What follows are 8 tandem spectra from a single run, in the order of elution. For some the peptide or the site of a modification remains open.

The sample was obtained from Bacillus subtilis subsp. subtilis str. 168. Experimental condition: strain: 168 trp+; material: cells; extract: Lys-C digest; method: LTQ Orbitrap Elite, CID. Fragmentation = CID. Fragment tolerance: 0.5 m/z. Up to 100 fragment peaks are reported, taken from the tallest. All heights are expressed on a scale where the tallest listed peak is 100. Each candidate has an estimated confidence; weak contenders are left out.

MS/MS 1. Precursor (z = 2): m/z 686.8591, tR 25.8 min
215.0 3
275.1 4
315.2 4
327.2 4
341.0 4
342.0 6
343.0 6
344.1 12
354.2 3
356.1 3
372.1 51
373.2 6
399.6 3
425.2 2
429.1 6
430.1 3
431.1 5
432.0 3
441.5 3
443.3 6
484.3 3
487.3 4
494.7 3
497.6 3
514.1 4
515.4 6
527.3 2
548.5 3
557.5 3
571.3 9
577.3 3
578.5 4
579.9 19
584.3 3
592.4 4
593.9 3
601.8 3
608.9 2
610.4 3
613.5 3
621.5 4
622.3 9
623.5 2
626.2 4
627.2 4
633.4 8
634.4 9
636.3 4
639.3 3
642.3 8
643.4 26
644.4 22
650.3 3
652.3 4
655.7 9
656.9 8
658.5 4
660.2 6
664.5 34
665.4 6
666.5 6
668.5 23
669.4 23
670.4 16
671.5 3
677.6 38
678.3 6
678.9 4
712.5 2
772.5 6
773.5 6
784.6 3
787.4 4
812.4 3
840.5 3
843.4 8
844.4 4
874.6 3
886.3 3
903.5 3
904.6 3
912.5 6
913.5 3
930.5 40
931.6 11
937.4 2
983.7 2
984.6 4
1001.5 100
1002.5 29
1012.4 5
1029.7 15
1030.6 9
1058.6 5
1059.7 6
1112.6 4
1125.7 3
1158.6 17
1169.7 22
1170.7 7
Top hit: TIEVSAERDPAK(+57.02) (65%)
Measured neutral mass: 1371.704 Da
Interpreted peaks: {"1001.5": "b9", "372.1": "y3", "930.5": "y8", "677.6": "prec-H2O 2+", "1002.5": "b9 iso1", "643.4": "y5", "1169.7": "b11", "579.9": "y10 2+", "1158.6": "y10", "1029.7": "y9", "344.1": "b3", "931.6": "y8 iso1", "1030.6": "y9 iso1", "843.4": "y7", "1170.7": "b11 iso1", "912.5": "y8-H2O", "772.5": "y6", "443.3": "b4", "373.2": "y3 iso1", "844.4": "y7 iso1", "275.1": "y2", "487.3": "y4", "984.6": "b9-NH3", "354.2": "y3-H2O", "215.0": "b2", "425.2": "b4-H2O"}

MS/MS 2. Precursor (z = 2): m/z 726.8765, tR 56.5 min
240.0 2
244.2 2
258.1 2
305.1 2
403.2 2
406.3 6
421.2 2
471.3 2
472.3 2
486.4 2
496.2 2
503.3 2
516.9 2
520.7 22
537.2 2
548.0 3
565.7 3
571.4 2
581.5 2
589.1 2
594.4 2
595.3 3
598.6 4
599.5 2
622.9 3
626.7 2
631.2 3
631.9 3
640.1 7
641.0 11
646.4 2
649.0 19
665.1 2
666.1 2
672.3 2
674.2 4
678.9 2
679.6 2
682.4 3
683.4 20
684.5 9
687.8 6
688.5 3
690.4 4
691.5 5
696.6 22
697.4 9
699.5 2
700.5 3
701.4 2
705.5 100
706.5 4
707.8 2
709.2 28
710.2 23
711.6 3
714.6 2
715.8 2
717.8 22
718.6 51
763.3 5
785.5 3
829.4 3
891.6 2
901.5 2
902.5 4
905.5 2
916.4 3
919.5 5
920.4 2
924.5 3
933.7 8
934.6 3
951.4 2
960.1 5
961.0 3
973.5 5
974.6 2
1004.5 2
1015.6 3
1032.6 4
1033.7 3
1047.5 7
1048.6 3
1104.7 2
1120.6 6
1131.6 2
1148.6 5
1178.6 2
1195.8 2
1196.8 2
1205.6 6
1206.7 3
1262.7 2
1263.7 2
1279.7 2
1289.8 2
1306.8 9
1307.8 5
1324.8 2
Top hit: (+43.01)-LTYIRNENTGTK (85%)
Explained intensity: 25%
Bond coverage: 10 of 11
Protein's organism: Bacillus subtilis
Measured neutral mass: 1451.738 Da
Interpreted peaks: {"717.8": "prec-H2O 2+", "649.0": "y11 2+", "1306.8": "b11", "933.7": "b7", "1047.5": "b8", "1120.6": "a9", "406.3": "y4", "1205.6": "b10", "763.3": "y7", "1307.8": "b11 iso1", "1148.6": "b9", "919.5": "y8", "1032.6": "y9", "902.5": "y8-NH3", "690.4": "b5", "916.4": "b7-NH3", "934.6": "b7 iso1", "1206.7": "b10 iso1", "1033.7": "y9 iso1", "1048.6": "b8 iso1", "1015.6": "y9-NH3", "1279.7": "y11-NH3", "1195.8": "y10", "1178.6": "y10-NH3", "901.5": "y8-H2O", "258.1": "b2", "1131.6": "b9-NH3", "920.4": "y8 iso1", "1196.8": "y10 iso1"}

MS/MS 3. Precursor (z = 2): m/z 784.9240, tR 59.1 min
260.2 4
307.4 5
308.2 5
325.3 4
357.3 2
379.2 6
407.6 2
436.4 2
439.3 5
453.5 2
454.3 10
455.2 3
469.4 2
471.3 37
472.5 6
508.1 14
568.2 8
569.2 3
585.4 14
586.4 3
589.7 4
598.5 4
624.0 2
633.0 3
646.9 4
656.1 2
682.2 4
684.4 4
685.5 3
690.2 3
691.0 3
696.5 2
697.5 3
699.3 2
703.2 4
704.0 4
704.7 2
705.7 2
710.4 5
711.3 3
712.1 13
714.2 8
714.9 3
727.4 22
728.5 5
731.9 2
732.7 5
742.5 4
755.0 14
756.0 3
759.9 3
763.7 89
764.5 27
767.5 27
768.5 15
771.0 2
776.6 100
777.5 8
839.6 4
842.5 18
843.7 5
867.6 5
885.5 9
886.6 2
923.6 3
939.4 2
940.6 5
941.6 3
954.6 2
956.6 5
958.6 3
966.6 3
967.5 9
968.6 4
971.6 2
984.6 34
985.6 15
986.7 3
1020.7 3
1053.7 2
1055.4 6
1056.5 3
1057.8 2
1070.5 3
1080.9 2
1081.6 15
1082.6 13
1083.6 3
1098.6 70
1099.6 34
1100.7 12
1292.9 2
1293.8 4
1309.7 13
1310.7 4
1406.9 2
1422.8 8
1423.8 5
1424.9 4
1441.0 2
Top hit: (+43.01)-VVAREEGTVNPNLK (90%)
Explained intensity: 49%
Bond coverage: 9 of 13
Protein's organism: Bacillus subtilis
Measured neutral mass: 1567.833 Da
Interpreted peaks: {"1098.6": "b10", "471.3": "y4", "1099.6": "b10 iso1", "984.6": "b9", "767.5": "y7-H2O or b7-NH3", "727.4": "b6", "842.5": "y8", "1081.6": "b10-NH3", "985.6": "b9 iso1", "585.4": "y5", "1309.7": "b12", "712.1": "b13 2+", "1100.7": "y10", "454.3": "y4-NH3", "885.5": "b8", "967.5": "b9-NH3", "714.2": "y13 2+", "1422.8": "b13", "472.5": "y4 iso1", "956.6": "a9", "843.7": "y8 iso1", "710.4": "b6-NH3", "867.6": "b8-H2O", "1423.8": "b13 iso1", "728.5": "b6 iso1", "684.4": "y6", "598.5": "b5", "260.2": "y2", "968.6": "b9-NH3 iso1", "966.6": "b9-H2O", "586.4": "y5 iso1", "711.3": "b6-NH3 iso1", "455.2": "y4-NH3 iso1", "453.5": "y4-H2O", "886.6": "b8 iso1", "971.6": "y9", "954.6": "y9-NH3", "469.4": "b4", "357.3": "y3-NH3"}

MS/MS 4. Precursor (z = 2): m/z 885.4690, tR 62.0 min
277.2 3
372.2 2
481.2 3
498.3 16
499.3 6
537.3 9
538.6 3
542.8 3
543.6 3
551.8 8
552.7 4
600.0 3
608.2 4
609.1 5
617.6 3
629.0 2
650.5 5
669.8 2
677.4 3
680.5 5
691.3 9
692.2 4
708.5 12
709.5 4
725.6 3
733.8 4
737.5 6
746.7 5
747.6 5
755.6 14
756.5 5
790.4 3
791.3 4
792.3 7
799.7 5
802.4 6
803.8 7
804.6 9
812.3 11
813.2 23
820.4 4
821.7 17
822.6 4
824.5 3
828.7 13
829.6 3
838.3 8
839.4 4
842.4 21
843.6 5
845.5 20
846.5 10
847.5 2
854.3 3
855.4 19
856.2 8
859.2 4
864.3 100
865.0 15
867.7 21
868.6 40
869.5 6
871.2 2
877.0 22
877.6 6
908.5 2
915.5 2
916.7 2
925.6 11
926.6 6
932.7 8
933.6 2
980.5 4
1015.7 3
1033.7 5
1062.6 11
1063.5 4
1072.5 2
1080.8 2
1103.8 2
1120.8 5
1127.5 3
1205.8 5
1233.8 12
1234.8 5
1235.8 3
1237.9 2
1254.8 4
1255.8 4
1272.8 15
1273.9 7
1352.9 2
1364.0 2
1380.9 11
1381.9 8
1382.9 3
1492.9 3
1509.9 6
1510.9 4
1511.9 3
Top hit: (+43.01)-ARVQPLHSTSLFENK (85%)
Explained intensity: 34%
Bond coverage: 10 of 14
Protein's organism: Bacillus subtilis
Measured neutral mass: 1768.923 Da
Interpreted peaks: {"845.5": "b7", "498.3": "b4", "1272.8": "y11", "755.6": "b13 2+", "828.7": "y14 2+", "1233.8": "b11", "708.5": "b6", "1380.9": "b12", "1062.6": "y9", "925.6": "y8", "846.5": "b7 iso1", "537.3": "y4", "1381.9": "b12 iso1", "932.7": "b8", "1273.9": "y11 iso1", "737.5": "y6", "1509.9": "b13", "926.6": "y8 iso1", "499.3": "b4 iso1", "1234.8": "b11 iso1", "1033.7": "b9", "650.5": "y5", "680.5": "a6", "1120.8": "b10", "709.5": "b6 iso1", "1510.9": "b13 iso1", "1063.5": "y9 iso1", "1255.8": "y11-NH3", "1254.8": "y11-H2O", "820.4": "y7-H2O", "1015.7": "b9-H2O", "1492.9": "b13-NH3", "915.5": "b8-NH3", "933.6": "b8 iso1", "908.5": "y8-NH3"}

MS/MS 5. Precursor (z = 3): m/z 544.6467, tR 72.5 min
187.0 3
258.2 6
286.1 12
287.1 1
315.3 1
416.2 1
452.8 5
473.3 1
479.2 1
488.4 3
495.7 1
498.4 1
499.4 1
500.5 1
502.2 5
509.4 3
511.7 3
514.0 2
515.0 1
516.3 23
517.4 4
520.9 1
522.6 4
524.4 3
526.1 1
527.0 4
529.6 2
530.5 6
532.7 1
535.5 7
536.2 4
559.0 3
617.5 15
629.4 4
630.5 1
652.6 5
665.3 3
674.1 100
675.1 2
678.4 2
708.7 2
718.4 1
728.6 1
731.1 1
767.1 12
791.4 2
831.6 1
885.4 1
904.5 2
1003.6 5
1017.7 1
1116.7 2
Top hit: VWIYRGEVLPTK(+43.01)K (85%)
Explained intensity: 73%
Bond coverage: 6 of 12
Protein's organism: Bacillus subtilis
Measured neutral mass: 1630.918 Da
Interpreted peaks: {"674.1": "y11 2+", "516.3": "y4", "617.5": "y10 2+", "286.1": "b2", "767.1": "y12 2+", "258.2": "a2", "1003.6": "b8", "452.8": "b7 2+", "502.2": "b8 2+", "527.0": "y9-H2O 2+", "517.4": "y4 iso1", "629.4": "y5", "559.0": "b9 2+", "511.7": "y12 3+", "1116.7": "b9", "904.5": "b7", "630.5": "y5 iso1"}

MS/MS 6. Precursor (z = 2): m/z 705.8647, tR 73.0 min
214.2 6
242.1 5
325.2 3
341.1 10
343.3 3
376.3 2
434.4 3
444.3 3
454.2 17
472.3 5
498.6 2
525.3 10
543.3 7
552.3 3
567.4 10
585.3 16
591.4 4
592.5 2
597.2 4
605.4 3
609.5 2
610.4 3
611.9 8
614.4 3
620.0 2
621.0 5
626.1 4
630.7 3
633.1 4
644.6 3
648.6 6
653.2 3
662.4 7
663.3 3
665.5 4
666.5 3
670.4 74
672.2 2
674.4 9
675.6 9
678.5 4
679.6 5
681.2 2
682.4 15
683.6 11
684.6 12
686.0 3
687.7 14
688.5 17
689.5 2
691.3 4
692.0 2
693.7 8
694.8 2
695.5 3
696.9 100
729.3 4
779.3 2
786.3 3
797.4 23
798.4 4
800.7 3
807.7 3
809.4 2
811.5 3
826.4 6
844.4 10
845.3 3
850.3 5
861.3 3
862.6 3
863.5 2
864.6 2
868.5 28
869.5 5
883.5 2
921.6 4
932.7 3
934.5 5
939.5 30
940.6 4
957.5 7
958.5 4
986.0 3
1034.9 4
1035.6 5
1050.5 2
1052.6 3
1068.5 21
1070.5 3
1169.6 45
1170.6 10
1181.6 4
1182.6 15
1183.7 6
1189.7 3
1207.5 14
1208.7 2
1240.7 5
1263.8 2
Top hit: (+57.02)-LATEAADDILHGK (85%)
Explained intensity: 55%
Bond coverage: 10 of 12
Protein's organism: Bacillus subtilis
Measured neutral mass: 1409.715 Da
Interpreted peaks: {"696.9": "prec-H2O 2+", "1169.6": "y11", "939.5": "y9", "868.5": "y8", "797.4": "y7", "1068.5": "y10", "454.2": "b4-H2O or y4", "585.3": "y11 2+", "682.4": "y6", "1207.5": "b11", "844.4": "b8", "567.4": "y5", "525.3": "b5-H2O", "341.1": "y3", "1170.6": "y11 iso1", "957.5": "b9", "543.3": "b5", "826.4": "b8-H2O", "214.2": "a2", "869.5": "y8 iso1", "472.3": "b4", "958.5": "b9 iso1", "729.3": "b7", "798.4": "y7 iso1", "940.6": "y9 iso1", "921.6": "y9-H2O", "343.3": "b3", "1070.5": "b10", "845.3": "b8 iso1", "614.4": "b6", "444.3": "a4", "1052.6": "b10-H2O", "325.2": "b3-H2O", "1189.7": "b11-H2O", "1208.7": "b11 iso1"}

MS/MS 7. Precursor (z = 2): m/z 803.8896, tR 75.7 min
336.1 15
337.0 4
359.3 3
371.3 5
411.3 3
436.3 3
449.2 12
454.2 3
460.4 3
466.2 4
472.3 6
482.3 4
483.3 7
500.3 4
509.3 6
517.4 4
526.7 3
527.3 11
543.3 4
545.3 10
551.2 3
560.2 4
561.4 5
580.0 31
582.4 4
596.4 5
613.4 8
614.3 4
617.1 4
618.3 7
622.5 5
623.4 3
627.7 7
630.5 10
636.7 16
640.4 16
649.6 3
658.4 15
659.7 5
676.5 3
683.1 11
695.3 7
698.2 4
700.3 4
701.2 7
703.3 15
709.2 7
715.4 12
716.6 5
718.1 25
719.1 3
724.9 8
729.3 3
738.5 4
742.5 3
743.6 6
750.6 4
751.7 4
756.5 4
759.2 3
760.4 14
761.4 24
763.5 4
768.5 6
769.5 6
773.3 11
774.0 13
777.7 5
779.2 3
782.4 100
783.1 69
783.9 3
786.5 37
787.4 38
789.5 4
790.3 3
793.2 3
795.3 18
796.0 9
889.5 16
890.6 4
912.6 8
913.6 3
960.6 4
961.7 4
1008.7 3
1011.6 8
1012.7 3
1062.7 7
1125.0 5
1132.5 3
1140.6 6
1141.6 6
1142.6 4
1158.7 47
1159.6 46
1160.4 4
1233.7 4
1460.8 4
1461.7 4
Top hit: (+43.01)-EYLPTASNQGENLK (90%)
Explained intensity: 24%
Bond coverage: 7 of 13
Protein's organism: Bacillus subtilis
Measured neutral mass: 1605.765 Da
Interpreted peaks: {"1158.7": "y11", "787.4": "b7-H2O", "580.0": "y11 2+", "718.1": "y13 2+", "636.7": "y12 2+", "889.5": "y8", "336.1": "b2", "449.2": "b3", "1140.6": "y11-H2O", "543.3": "y5-NH3", "1461.7": "b13 iso1", "890.6": "y8 iso1", "1460.8": "b13", "700.3": "b6-H2O", "1233.7": "b11", "560.2": "y5"}

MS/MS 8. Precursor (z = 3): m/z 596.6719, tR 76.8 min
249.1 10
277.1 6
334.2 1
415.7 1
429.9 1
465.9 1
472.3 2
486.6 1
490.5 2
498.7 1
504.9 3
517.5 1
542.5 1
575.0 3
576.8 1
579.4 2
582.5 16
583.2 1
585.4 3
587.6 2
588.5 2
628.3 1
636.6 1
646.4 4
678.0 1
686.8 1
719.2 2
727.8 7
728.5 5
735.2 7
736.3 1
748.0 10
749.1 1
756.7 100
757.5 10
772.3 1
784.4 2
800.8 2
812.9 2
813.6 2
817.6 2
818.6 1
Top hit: YLGPAREAIK(+43.01)ETVIGK (90%)
Explained intensity: 56%
Bond coverage: 3 of 15
Protein's organism: Bacillus subtilis
Measured neutral mass: 1786.994 Da
Interpreted peaks: {"756.7": "y14 2+", "249.1": "a2", "277.1": "b2", "646.4": "y6", "504.9": "y14 3+", "817.6": "y7", "818.6": "y7 iso1"}